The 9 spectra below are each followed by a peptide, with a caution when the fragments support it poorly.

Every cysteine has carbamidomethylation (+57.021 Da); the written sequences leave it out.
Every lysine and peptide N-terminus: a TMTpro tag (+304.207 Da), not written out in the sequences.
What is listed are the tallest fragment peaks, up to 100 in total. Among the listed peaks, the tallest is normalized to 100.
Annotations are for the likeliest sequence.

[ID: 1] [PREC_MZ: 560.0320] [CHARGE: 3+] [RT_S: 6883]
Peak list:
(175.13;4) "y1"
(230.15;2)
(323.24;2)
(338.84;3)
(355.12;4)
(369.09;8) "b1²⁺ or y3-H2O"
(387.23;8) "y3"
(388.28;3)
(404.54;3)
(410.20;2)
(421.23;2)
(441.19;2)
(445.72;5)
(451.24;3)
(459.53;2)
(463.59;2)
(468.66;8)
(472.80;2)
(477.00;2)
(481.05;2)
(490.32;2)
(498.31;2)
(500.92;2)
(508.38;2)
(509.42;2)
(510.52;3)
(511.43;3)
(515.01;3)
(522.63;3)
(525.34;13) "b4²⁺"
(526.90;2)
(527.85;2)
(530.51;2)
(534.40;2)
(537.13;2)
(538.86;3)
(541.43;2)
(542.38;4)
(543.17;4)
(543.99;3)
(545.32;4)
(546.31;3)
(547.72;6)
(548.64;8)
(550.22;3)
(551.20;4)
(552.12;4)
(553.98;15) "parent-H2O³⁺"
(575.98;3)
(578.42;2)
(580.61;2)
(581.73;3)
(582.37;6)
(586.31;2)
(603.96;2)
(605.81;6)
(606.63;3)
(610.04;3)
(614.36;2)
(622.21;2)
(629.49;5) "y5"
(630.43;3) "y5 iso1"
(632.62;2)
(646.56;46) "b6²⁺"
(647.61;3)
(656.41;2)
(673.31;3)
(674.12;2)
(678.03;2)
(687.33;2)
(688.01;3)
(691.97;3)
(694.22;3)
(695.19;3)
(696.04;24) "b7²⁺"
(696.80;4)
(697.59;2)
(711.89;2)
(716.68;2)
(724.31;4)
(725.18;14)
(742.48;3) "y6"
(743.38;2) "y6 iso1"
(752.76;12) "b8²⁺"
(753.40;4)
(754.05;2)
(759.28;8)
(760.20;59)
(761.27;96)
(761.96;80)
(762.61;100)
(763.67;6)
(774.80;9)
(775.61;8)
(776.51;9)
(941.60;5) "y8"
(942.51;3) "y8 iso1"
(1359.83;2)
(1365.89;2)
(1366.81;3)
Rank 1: KAQILEVLR
Confidence: 0.90
Not ruled out: -
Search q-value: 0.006
Protein: Nck-associated protein 5-like (NCKAP5L, Q9HCH0)
Neutral mass: 1677.074 Da
Stretches of unproven order: A2-Q3, L5-E6

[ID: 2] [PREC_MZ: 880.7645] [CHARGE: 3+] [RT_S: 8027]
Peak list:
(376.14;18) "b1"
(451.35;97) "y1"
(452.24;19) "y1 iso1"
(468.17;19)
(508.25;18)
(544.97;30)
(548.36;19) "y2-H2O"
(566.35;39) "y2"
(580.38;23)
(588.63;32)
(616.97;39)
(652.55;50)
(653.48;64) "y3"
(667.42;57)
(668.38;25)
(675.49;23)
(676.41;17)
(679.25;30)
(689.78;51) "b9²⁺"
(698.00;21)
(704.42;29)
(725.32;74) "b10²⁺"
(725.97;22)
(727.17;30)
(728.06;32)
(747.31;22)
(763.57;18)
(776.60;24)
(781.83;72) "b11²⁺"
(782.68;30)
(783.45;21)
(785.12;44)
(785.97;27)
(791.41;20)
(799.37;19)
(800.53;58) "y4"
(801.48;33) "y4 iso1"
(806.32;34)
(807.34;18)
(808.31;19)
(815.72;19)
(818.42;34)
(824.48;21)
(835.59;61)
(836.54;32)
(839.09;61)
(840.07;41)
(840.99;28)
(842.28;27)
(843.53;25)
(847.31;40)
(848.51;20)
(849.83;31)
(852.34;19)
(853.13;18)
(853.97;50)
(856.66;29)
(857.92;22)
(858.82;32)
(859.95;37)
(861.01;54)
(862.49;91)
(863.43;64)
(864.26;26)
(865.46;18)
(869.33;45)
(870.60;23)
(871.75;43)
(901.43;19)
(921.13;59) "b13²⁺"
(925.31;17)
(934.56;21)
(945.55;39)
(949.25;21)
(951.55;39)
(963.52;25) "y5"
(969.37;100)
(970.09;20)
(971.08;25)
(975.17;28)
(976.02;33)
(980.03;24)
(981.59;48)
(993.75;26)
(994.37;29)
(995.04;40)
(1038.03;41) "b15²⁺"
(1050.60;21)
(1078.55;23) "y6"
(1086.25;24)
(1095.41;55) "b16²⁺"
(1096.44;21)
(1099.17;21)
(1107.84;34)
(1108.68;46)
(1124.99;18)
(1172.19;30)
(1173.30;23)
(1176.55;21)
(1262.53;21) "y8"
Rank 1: AEGEWEDQEALDYFSDK
Confidence: 0.90
Not ruled out: -
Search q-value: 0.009
Protein: Bcl-2-associated transcription factor 1 (BCLAF1, Q9NYF8)
Neutral mass: 2639.272 Da
Stretches of unproven order: E2-E9

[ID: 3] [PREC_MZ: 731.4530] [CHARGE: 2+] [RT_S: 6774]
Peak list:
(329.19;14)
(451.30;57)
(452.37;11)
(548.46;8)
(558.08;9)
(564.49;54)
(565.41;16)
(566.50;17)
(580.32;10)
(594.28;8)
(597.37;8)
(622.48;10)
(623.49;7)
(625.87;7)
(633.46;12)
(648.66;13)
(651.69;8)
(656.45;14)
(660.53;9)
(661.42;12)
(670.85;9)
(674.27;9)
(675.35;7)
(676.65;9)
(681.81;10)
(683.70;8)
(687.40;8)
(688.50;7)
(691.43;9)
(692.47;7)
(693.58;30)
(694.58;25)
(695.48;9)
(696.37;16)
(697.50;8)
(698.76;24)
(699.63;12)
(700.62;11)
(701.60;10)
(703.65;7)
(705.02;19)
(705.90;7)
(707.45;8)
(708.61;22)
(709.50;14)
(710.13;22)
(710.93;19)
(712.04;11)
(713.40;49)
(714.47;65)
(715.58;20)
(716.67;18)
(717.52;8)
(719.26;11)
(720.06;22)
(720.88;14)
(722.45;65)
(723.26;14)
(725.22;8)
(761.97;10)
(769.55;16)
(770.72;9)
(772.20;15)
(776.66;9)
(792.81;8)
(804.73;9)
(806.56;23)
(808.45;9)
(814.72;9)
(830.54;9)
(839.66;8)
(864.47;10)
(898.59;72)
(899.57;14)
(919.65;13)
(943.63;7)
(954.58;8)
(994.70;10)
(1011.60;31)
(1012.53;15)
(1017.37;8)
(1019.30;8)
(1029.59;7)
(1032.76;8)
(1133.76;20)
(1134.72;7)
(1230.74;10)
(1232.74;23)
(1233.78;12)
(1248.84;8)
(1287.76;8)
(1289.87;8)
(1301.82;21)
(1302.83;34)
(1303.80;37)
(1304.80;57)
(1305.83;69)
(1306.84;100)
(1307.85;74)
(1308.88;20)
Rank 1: unidentified
Neutral mass: 1460.891 Da

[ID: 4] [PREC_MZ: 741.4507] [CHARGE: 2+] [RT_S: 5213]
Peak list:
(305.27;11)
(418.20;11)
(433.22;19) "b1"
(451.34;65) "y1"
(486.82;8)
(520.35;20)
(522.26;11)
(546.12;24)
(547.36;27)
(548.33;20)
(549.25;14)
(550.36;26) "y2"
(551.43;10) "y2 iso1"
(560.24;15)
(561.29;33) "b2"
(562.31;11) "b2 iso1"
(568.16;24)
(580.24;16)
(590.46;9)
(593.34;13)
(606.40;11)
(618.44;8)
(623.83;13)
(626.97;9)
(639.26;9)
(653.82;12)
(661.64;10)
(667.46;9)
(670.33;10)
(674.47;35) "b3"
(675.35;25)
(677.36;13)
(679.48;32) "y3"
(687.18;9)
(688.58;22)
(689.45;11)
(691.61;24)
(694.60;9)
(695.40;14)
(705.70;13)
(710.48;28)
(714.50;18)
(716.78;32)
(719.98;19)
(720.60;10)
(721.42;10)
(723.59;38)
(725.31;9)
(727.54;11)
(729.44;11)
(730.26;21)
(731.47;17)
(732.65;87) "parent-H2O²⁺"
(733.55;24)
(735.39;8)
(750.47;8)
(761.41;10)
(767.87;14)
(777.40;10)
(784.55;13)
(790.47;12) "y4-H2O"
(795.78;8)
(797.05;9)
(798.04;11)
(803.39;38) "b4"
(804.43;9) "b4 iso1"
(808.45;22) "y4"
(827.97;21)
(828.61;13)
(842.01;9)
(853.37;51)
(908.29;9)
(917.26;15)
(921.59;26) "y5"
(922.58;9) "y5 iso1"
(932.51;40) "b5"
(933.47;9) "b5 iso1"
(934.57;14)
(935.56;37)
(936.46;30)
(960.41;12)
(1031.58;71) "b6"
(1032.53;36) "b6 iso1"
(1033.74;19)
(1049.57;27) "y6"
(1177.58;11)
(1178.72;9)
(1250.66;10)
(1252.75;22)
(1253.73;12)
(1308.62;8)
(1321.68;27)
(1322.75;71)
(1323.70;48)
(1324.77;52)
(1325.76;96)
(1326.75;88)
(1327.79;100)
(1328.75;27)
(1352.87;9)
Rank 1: QQLEEVK
Confidence: 0.90
Not ruled out: -
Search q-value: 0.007
Neutral mass: 1480.887 Da
Stretches of unproven order: none

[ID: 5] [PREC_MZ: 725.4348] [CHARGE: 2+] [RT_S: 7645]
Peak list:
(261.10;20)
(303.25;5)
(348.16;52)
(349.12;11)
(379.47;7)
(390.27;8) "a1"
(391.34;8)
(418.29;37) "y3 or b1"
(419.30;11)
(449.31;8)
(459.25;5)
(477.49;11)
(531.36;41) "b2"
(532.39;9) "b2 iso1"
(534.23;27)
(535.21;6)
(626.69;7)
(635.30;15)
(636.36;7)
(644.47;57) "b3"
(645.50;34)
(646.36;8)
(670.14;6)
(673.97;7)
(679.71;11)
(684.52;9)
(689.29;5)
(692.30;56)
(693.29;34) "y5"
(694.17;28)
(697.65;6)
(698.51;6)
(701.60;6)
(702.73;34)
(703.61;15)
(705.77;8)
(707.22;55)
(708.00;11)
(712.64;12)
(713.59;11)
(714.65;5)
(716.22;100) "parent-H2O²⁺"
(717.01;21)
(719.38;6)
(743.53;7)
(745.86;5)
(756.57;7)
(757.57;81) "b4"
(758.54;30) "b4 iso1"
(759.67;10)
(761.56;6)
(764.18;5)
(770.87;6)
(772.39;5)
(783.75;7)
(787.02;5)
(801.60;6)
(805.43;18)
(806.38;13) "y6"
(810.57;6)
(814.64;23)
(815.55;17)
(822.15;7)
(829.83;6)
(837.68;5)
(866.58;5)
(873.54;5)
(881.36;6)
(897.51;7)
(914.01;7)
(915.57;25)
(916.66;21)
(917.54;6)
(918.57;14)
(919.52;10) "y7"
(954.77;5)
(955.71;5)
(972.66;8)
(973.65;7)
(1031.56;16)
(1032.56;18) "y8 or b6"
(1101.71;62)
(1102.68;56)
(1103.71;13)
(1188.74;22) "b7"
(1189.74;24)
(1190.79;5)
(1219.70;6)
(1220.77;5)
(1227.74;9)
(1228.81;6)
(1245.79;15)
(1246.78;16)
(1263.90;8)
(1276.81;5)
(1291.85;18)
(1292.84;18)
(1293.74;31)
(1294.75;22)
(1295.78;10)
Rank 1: LLLLDCRSR
Confidence: 0.45
Not ruled out: -
Neutral mass: 1448.855 Da

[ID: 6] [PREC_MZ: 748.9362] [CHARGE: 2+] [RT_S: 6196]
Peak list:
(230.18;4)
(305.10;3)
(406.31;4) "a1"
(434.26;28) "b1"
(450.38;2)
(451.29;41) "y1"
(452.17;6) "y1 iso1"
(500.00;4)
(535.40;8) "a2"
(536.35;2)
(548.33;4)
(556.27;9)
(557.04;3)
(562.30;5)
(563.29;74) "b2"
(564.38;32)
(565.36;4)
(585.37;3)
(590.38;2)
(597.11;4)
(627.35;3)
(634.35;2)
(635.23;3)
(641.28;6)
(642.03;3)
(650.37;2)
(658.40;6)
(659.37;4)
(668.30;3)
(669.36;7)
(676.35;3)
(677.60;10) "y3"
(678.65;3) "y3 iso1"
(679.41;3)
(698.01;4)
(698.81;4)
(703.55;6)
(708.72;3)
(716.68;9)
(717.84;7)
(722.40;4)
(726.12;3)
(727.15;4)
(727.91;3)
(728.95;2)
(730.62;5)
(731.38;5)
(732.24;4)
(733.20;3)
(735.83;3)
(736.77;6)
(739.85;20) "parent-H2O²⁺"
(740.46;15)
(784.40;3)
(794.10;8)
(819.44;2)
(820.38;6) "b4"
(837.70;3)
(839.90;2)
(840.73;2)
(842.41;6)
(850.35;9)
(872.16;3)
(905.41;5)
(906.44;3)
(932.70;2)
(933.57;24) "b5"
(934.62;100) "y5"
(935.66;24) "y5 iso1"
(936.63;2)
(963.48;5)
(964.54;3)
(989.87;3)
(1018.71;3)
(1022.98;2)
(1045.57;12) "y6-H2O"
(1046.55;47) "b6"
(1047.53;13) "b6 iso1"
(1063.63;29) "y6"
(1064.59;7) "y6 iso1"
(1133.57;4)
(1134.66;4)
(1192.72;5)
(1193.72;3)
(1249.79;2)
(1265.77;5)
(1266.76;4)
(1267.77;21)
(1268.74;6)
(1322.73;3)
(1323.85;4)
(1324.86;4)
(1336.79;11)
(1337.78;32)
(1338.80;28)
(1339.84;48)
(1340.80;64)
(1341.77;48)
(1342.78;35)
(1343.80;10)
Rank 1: EEPCLLK
Confidence: 0.85
Not ruled out: -
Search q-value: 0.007
Neutral mass: 1495.858 Da
Stretches of unproven order: P3-C4

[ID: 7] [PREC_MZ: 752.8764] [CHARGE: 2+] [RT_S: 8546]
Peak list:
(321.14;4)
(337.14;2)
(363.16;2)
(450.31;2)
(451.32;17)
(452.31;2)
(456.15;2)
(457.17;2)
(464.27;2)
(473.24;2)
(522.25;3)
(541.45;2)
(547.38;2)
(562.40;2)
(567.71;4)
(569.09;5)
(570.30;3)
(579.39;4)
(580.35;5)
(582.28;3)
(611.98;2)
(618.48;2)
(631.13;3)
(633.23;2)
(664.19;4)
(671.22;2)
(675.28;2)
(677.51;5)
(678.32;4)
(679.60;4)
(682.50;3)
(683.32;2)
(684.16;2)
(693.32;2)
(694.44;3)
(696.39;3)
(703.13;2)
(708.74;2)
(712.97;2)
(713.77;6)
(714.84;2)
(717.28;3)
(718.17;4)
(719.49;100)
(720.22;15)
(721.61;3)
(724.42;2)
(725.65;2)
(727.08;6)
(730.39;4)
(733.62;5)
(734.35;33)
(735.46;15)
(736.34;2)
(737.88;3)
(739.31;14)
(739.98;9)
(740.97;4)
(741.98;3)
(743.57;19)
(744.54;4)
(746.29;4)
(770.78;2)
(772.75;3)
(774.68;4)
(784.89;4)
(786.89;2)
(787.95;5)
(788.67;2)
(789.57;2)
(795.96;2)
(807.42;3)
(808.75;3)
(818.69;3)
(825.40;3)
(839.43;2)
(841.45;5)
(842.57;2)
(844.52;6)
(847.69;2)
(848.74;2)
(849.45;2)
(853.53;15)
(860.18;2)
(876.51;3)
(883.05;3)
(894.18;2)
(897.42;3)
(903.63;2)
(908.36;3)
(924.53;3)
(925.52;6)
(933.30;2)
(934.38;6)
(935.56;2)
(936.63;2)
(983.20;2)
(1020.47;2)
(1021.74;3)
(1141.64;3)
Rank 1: unknown
Neutral mass: 1503.738 Da

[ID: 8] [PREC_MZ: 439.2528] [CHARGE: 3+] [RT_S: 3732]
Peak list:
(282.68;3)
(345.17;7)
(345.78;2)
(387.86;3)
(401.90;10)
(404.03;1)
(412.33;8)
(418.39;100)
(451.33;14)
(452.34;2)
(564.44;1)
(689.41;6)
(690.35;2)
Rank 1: none found
Neutral mass: 1314.737 Da

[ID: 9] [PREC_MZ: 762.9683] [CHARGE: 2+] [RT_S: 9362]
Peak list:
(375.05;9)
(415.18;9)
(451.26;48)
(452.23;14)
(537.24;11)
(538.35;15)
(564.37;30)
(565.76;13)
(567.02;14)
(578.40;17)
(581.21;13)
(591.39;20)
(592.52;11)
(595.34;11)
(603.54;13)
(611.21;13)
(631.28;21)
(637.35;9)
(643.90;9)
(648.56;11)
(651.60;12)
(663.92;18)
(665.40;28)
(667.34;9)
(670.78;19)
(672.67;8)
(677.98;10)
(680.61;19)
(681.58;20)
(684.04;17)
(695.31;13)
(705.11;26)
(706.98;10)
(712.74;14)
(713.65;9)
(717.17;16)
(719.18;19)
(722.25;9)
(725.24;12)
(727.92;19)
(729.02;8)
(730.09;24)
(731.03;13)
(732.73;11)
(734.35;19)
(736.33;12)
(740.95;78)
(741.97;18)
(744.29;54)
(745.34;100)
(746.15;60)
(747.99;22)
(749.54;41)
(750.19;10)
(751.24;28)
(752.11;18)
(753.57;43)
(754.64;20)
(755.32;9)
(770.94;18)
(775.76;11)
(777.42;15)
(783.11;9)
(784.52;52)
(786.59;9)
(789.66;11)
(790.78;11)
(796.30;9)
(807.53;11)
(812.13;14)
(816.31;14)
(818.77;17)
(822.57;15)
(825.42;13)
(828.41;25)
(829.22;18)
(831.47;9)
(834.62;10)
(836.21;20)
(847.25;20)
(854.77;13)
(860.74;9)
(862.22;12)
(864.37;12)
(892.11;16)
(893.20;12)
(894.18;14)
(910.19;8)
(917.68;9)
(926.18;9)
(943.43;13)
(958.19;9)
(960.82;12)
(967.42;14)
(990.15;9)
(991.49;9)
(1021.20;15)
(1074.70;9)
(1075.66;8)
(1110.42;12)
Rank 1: not identified
Neutral mass: 1523.922 Da

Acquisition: Organism: Homo sapiens. Conditions of this sample: strain: HEK293A; material: cells; extract: streptavidin pulldown of biotinylated proteins; multiplexed conditions: Galphaq(Q209L)-TurboID, Galphaq(wild type)-TurboID, TurboID-CaaX control. Digestion enzyme: trypsin. Instrument = Orbitrap Fusion; fragmentation = CID. MS2 resolution: low (0.5 m/z tolerance).